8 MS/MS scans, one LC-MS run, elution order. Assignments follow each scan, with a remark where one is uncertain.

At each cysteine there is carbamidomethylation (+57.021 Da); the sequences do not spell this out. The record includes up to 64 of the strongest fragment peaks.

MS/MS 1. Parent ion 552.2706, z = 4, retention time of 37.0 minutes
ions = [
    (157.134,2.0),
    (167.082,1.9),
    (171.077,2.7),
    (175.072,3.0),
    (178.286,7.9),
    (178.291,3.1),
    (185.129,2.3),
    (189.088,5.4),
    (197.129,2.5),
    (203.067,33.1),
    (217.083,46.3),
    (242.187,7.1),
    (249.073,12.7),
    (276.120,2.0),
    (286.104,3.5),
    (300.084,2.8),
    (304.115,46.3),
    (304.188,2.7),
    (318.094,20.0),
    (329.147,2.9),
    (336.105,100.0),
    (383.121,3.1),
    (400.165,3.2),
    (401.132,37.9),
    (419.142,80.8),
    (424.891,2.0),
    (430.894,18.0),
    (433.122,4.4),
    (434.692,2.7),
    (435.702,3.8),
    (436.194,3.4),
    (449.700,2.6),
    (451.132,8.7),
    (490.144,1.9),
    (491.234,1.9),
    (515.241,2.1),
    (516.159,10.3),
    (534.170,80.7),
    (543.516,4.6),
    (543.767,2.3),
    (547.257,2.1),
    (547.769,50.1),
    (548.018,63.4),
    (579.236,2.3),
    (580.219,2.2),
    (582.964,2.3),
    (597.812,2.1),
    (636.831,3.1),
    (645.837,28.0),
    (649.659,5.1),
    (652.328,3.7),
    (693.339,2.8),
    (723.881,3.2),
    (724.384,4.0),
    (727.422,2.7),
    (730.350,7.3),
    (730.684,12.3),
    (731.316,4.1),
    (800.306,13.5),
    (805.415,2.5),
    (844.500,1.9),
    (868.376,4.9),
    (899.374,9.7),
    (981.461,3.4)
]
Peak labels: y4 515.24, y6 731.32, y7 868.38, y7²⁺ 434.69, y8 981.46, y8²⁺ 491.23, y11²⁺ 645.84, y11³⁺ 430.89, y13²⁺ 723.88, y14²⁺ 805.42, y15³⁺ 582.96, y17³⁺ 649.66, y18³⁺ 693.34, y11-H2O²⁺ 636.83, b5-H2O 579.24, b5-NH3 580.22, b7-NH3 800.31, b7-H2O²⁺ 400.17, b8-NH3 899.37, b8-H2O²⁺ 449.70, prec-NH3⁴⁺ 548.02, y13²⁺ M+1 724.38
Likeliest peptide: QMAEHYGVPVILHTDHCAK
P(correct): 99%
Mass error: +3.3 ppm | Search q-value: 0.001 | Taxon: Escherichia coli | Residues whose order the peaks leave open: A3-E4, G7-V8, P9-I11, T14-D15, H16-K19

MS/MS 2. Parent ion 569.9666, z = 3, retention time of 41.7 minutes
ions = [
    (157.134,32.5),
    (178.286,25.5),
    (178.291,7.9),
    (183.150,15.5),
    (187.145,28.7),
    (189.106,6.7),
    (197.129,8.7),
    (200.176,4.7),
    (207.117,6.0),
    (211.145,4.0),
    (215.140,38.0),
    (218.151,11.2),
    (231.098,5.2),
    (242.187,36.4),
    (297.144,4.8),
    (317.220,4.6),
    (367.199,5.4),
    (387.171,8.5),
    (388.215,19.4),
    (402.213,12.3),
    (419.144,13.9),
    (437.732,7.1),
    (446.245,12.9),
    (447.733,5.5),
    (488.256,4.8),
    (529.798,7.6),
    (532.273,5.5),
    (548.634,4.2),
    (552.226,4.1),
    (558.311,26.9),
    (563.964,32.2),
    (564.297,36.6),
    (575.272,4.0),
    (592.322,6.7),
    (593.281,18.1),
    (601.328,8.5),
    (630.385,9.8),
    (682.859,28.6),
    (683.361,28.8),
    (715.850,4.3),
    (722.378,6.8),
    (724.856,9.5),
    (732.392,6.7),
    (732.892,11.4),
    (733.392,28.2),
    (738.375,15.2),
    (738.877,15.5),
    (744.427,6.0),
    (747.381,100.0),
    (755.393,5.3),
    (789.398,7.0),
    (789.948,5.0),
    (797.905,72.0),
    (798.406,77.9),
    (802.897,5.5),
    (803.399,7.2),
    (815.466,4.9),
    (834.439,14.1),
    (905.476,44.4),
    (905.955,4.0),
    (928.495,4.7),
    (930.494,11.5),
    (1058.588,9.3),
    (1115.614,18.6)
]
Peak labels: y2 218.15, y3 317.22, y6 630.39, y7 744.43, y8 815.47, y9 930.49, y10 1058.59, y10²⁺ 529.80, y11²⁺ 601.33, y12²⁺ 682.86, y13²⁺ 747.38, y14²⁺ 797.91, y14³⁺ 532.27, b2 215.14, y11-H2O²⁺ 592.32, y13-H2O²⁺ 738.38, y14-NH3²⁺ 789.40, b2-H2O 197.13, a2 187.15, prec-H2O³⁺ 563.96, prec-NH3³⁺ 564.30, internal-TE 231.10, y12²⁺ M+1 683.36, y13-H2O²⁺ M+1 738.88, y14²⁺ M+1 798.41
Likeliest peptide: ITEYE[Methyl]KDANGE[Methyl]LVAK
P(correct): 90%
Mass error: +3.1 ppm | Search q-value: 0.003 | Taxon: Escherichia coli | Residues whose order the peaks leave open: G10-L12, A14-K15

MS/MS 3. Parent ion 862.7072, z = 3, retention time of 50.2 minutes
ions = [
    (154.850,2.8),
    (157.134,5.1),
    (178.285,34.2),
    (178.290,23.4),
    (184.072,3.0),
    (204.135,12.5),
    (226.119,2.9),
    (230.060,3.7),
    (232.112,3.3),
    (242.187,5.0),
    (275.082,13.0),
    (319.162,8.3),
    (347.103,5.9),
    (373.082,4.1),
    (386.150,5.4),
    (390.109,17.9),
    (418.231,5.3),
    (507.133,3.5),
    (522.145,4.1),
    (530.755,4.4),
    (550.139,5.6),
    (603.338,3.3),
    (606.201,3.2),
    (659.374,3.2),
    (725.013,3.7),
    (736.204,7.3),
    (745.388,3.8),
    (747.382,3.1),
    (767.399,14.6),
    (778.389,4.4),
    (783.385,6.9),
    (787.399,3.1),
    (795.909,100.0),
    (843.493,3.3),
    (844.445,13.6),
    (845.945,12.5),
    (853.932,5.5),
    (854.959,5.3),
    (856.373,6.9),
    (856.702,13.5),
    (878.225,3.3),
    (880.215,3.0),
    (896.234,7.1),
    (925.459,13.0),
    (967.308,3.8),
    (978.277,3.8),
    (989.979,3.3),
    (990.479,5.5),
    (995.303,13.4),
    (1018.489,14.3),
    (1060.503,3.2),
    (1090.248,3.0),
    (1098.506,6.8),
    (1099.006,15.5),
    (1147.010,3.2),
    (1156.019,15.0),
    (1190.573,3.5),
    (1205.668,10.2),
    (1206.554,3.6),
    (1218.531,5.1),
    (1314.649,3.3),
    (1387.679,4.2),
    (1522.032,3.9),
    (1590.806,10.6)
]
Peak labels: y2 204.14, y3 319.16, y4 418.23, y6 659.37, y8 843.49, y11 1205.67, y11²⁺ 603.34, y13²⁺ 747.38, y14 1590.81, y14²⁺ 795.91, y16²⁺ 925.46, y17²⁺ 989.98, y18²⁺ 1018.49, y19²⁺ 1098.51, y20²⁺ 1156.02, b2 275.08, b3 390.11, b4 550.14, b6 736.20, b7 896.23, b8 995.30, y14-NH3²⁺ 787.40, y20-H2O²⁺ 1147.01, b3-NH3 373.08, b7-H2O 878.23, b8-NH3 978.28, a4 522.15, a8 967.31, prec-H2O³⁺ 856.37, prec-NH3³⁺ 856.70, internal-PQ 226.12, internal-CGE 347.10, internal-PQC 386.15, internal-CGEC 507.13, y17²⁺ M+1 990.48, y19²⁺ M+1 1099.01
Likeliest peptide: CNDCGECVPQCPHQALQIVDGK as its M+1 isotope
P(correct): 99%
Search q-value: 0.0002 | Taxon: Escherichia coli | Residues whose order the peaks leave open: C1-N2, Q10-C11, P12-Q14, A15-L16, Q17-I18, G21-K22

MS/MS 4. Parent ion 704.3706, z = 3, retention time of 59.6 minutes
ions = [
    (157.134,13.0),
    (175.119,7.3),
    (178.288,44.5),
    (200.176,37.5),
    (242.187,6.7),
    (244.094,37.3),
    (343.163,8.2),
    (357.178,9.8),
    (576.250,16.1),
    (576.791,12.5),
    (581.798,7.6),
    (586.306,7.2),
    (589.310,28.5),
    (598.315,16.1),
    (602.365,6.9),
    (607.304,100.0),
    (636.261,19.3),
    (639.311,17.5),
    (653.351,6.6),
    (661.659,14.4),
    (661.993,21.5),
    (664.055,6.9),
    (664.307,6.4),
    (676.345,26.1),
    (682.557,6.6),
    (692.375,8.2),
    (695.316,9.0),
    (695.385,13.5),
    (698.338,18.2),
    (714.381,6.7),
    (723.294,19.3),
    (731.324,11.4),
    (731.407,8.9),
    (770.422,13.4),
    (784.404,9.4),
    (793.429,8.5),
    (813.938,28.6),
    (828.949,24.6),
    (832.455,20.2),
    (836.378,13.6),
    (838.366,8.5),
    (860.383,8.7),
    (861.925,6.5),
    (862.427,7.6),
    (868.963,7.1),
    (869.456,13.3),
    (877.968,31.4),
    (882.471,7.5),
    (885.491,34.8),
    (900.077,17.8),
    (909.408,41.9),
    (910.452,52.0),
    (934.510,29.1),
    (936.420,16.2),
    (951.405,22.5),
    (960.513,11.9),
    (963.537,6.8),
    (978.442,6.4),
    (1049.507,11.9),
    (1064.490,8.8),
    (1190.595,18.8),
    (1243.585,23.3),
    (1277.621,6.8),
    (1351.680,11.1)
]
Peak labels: y1 175.12, y13²⁺ 692.38, y15²⁺ 770.42, y16²⁺ 813.94, y17²⁺ 877.97, y18²⁺ 934.51, b2 244.09, b3 357.18, y17-H2O²⁺ 868.96, y17-NH3²⁺ 869.46, b13-H2O²⁺ 653.35
Likeliest peptide: DQIQSGVDAAIKPGNTLPMR
P(correct): 90%
Mass error: +2.8 ppm | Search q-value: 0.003 | Taxon: Escherichia coli | Residues whose order the peaks leave open: D1-Q2, G6-V7, D8-M19

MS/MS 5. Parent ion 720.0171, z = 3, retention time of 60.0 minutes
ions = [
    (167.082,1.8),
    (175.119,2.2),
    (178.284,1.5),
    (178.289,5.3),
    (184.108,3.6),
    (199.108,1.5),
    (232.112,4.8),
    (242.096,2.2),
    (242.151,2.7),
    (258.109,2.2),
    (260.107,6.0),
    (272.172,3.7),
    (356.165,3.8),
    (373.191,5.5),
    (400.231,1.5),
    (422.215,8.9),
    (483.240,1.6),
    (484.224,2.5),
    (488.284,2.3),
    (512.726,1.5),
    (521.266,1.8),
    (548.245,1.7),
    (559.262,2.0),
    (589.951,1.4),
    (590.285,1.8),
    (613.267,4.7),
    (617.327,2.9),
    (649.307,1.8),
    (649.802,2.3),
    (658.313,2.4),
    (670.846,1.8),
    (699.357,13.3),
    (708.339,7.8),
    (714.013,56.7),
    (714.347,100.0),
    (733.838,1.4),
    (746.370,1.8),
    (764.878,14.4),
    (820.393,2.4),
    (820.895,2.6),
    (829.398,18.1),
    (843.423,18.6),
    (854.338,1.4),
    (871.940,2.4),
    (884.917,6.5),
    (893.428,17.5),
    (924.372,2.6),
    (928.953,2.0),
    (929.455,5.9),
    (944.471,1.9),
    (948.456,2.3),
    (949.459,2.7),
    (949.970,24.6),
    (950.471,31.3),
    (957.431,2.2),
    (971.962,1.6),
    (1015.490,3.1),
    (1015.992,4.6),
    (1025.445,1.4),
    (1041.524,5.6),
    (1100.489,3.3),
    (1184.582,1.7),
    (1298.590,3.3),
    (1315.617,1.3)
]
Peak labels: y1 175.12, y4 488.28, y5 617.33, y6 746.37, y7 843.42, y7²⁺ 422.22, y8 944.47, y9 1041.52, y9²⁺ 521.27, y10 1184.58, y11²⁺ 670.85, y12²⁺ 699.36, y13²⁺ 764.88, y14²⁺ 829.40, y15²⁺ 893.43, y16²⁺ 949.97, y17²⁺ 1015.49, b2 260.11, b3 373.19, b9²⁺ 559.26, b11 1315.62, b11²⁺ 658.31, y14-H2O²⁺ 820.39, y15-NH3²⁺ 884.92, b2-H2O 242.10, b3-NH3 356.17, b4-H2O 483.24, b4-NH3 484.22, b5-NH3 613.27, b8-NH3 957.43, b9-NH3 1100.49, b11-NH3 1298.59, b11-H2O²⁺ 649.31, b11-NH3²⁺ 649.80, a2 232.11, prec-H2O³⁺ 714.01, prec-NH3³⁺ 714.35, internal-PT 199.11, internal-LQ 242.15, internal-QE 258.11, y14-H2O²⁺ M+1 820.90, y16²⁺ M+1 950.47, y17²⁺ M+1 1015.99
Likeliest peptide: QMLQEMGRE[Methyl]PTPEELAER
P(correct): 90%
Mass error: +4.6 ppm | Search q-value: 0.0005 | Taxon: Escherichia coli | Residues whose order the peaks leave open: L15-E17

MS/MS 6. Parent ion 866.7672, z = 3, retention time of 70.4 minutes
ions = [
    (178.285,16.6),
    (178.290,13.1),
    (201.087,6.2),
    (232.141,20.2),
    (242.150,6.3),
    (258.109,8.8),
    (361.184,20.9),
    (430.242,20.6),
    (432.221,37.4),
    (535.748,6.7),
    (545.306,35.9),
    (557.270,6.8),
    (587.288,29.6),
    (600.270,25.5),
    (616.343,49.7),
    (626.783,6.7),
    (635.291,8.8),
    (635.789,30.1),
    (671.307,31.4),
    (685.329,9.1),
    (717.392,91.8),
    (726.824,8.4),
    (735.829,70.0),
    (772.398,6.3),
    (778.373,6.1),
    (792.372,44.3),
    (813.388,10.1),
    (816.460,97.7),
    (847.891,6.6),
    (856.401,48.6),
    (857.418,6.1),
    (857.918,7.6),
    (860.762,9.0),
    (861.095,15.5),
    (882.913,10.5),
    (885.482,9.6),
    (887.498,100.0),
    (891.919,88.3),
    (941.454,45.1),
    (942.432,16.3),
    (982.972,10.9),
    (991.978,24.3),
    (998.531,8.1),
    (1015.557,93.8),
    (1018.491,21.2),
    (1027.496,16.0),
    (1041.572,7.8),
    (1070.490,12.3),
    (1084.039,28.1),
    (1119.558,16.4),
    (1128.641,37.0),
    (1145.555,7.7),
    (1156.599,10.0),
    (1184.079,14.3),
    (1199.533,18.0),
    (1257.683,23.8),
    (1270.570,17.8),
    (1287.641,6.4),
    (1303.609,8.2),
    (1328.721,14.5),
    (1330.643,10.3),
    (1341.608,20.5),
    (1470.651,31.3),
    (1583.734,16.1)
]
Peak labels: y2 232.14, y3 361.18, y4 432.22, y5 545.31, y6 616.34, y7 717.39, y8 816.46, y9 887.50, y10 1015.56, y11 1128.64, y12 1257.68, y13 1328.72, b4 557.27, b5 685.33, b6 813.39, b7 942.43, b8 1070.49, b8²⁺ 535.75, b9 1199.53, b9²⁺ 600.27, b10 1270.57, b10²⁺ 635.79, b11 1341.61, b11²⁺ 671.31, b12 1470.65, b12²⁺ 735.83, b13 1583.73, b13²⁺ 792.37, b14²⁺ 856.40, b15²⁺ 891.92, b16²⁺ 941.45, b17²⁺ 991.98, b18²⁺ 1027.50, b19²⁺ 1084.04, b20²⁺ 1119.56, b21²⁺ 1184.08, y10-NH3 998.53, b10-H2O²⁺ 626.78, b12-H2O²⁺ 726.82, b14-NH3²⁺ 847.89, b15-H2O²⁺ 882.91, b17-H2O²⁺ 982.97, b18-H2O²⁺ 1018.49, prec-H2O³⁺ 860.76, prec-NH3³⁺ 861.10, internal-EA 201.09, internal-LQ 242.15, internal-QE 258.11
Likeliest peptide: E[Methyl]RQEQQEQEAAELQAVTAIAEGR
P(correct): 35%
Alternative assignments: ERQE[Methyl]QQEQEAAELQAVTAIAEGR (35%); ER[Methyl]QEQQEQEAAELQAVTAIAEGR (20%)
Taxon: Escherichia coli

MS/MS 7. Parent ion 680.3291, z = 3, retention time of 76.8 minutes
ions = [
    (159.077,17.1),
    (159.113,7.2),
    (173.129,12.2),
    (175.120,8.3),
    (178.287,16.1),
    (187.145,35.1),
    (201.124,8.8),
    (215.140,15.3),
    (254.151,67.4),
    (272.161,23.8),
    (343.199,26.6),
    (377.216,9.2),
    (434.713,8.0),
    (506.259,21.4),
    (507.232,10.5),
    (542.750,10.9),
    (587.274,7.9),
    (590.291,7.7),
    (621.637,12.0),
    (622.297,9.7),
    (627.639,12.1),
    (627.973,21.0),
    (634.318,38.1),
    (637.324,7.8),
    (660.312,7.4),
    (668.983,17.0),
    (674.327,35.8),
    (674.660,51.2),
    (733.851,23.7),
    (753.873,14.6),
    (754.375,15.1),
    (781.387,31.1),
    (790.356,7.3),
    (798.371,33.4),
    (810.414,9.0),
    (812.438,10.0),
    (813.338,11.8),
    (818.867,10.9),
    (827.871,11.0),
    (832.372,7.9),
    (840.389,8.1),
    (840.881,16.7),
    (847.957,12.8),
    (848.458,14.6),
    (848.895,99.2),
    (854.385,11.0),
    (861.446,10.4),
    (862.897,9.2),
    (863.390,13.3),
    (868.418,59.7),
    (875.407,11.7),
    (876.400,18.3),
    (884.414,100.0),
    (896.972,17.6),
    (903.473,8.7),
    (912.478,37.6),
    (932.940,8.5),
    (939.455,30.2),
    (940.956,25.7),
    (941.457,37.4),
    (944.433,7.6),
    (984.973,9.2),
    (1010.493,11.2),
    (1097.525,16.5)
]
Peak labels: none made
Likeliest peptide: no reliable match

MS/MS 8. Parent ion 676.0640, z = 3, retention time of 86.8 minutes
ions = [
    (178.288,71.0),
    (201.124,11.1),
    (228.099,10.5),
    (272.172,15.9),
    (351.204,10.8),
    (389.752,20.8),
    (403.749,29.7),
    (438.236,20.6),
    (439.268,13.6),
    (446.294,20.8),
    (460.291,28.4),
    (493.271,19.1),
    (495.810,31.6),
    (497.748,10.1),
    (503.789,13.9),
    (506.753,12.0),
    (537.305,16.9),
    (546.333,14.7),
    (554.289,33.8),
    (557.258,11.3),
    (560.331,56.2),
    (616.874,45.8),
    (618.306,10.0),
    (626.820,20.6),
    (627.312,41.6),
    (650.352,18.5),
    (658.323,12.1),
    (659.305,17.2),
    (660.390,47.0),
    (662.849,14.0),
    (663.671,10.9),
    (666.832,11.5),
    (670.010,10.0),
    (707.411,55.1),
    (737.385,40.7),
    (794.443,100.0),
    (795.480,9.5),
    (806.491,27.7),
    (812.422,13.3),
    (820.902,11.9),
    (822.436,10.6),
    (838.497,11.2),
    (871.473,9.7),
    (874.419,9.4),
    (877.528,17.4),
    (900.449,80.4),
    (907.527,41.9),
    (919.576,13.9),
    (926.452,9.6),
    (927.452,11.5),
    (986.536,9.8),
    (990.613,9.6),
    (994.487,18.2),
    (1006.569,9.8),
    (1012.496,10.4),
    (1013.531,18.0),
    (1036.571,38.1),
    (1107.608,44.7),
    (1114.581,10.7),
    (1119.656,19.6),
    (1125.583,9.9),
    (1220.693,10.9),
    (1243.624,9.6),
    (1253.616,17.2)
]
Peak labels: y3 351.20, y4 438.24, y5 537.31, y7 707.41, y8 794.44, y9 907.53, y10 1036.57, y11 1107.61, y12 1220.69, b7 806.49, b7²⁺ 403.75, b8 919.58, b8²⁺ 460.29, b9 990.61, b9²⁺ 495.81, b10 1119.66, b10²⁺ 560.33, b11²⁺ 616.87, b12²⁺ 660.39, b16²⁺ 838.50, internal-IS 201.12
Likeliest peptide: RPKE[Methyl]PAILAEISGIVSFGK
P(correct): 50%
Alternative assignments: R[Methyl]PKEPAILAEISGIVSFGK (25%); RPK[Methyl]EPAILAEISGIVSFGK (10%)
Taxon: Escherichia coli

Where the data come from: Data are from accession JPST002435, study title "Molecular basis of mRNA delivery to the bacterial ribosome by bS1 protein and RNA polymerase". Sample origin: Escherichia coli. Sample conditions: fraction: peptide SEC fraction 9. Proteolysis was carried out with trypsin. Instrument: Orbitrap Fusion Lumos (fragmentation by HCD).